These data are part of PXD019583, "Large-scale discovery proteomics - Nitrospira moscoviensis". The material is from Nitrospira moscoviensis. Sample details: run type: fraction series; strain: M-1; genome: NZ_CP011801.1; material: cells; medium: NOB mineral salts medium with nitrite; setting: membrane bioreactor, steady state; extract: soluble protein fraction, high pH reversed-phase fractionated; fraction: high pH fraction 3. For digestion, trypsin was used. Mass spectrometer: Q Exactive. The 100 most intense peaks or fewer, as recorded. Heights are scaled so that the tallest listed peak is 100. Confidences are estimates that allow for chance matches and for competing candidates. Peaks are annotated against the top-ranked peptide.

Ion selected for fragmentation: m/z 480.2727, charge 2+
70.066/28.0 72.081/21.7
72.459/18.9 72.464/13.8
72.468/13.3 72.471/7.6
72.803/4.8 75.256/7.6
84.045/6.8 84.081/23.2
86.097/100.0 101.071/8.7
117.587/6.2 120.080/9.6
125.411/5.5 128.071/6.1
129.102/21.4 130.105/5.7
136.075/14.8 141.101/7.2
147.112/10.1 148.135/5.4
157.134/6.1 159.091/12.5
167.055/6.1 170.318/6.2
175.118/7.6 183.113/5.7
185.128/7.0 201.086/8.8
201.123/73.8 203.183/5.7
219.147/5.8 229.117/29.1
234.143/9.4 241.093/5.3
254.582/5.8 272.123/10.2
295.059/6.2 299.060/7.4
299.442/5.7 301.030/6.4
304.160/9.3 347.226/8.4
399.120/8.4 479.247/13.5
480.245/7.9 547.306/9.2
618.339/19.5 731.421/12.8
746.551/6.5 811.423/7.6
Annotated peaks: 84.045 = E-H2O immonium | 84.081 = K-NH3 immonium | 86.097 = L/I immonium | 129.102 = y1-H2O+ | 130.105 = y1-H2O+ 13C | 147.112 = y1+ | 157.134 = internal LA-CO | 185.128 = internal LA | 201.086 = internal AE | 201.123 = a2+ | 229.117 = b2+ | 234.143 = y2+ | 272.123 = internal AEA | 347.226 = y3+ | 547.306 = y5+ | 618.339 = y6+ | 731.421 = y7+
Proposed peptide: DLLAEALSK (confident)
Theoretical neutral mass: 958.5335 Da; Precursor error: -2.8 ppm; From protein: Acetoacetate metabolism regulatory protein AtoC (atoC, A0A0K2GEA7); Protein's organism: Nitrospira moscoviensis; Neutral mass: 958.531 Da; Order not fixed by the main ion series: D1-L2, E5-A6